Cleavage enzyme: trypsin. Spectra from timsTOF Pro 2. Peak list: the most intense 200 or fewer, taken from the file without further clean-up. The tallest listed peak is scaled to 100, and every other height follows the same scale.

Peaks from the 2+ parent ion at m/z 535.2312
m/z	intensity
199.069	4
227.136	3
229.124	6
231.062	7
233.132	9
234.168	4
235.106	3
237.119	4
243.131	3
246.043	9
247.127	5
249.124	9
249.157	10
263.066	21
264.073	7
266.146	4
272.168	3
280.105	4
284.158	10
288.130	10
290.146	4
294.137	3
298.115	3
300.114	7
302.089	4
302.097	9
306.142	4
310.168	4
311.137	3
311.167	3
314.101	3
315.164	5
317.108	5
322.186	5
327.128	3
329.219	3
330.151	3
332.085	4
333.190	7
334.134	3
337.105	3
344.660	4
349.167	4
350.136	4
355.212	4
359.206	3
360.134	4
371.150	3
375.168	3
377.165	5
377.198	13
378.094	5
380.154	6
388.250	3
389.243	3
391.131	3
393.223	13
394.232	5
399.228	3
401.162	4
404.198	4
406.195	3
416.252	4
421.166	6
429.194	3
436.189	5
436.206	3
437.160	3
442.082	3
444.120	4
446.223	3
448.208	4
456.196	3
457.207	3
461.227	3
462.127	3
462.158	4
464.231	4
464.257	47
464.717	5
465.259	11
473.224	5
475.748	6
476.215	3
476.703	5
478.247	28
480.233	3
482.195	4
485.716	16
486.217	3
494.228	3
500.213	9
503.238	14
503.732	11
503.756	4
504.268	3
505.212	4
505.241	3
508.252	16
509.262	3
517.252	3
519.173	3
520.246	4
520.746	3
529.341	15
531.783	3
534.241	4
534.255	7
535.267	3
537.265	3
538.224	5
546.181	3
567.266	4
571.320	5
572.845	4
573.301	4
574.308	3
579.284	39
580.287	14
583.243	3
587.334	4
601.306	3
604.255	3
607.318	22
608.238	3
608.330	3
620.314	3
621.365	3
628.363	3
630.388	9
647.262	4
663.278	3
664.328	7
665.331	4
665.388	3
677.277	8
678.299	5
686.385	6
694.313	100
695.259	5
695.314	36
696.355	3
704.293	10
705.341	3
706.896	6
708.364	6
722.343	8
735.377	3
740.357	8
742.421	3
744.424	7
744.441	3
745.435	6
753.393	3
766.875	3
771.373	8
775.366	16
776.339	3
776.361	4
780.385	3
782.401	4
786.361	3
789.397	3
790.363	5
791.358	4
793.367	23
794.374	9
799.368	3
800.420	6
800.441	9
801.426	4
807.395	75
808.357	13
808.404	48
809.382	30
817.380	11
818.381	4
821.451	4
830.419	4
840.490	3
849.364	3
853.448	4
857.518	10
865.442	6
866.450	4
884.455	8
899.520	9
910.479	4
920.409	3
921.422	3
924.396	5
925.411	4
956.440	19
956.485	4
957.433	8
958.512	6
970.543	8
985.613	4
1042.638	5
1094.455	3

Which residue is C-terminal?
Residue: arginine (R).

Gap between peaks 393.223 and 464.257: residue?
Between the peaks lies a gap of 71.034, matching alanine (A), for which the residue mass is 71.037.

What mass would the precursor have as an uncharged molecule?
M = (m/z − 1.00728) × 2 = 1068.448 Da.

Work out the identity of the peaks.
199.069 b2-CH4SO
229.124 y2-NH3
263.066 b2
264.073 b2 M+1
290.146 y5^2+
302.097 DDA internal
393.223 y3
404.198 y7^2+
464.257 y4
465.259 y4 M+1
579.284 y5
580.287 y5 M+1
677.277 y6-NH3
694.313 y6
695.314 y6 M+1
789.397 y7-H2O
790.363 y7-NH3
807.395 y7
808.404 y7 M+1

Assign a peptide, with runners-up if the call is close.
DM(+15.99)IDDAFAR 99%

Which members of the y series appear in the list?
y3, y4, y5, y6 and y7.

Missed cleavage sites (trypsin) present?
No.

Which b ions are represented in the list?
b2.

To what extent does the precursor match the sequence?
Calculated m/z 535.2346 implies an error of -6.3 ppm.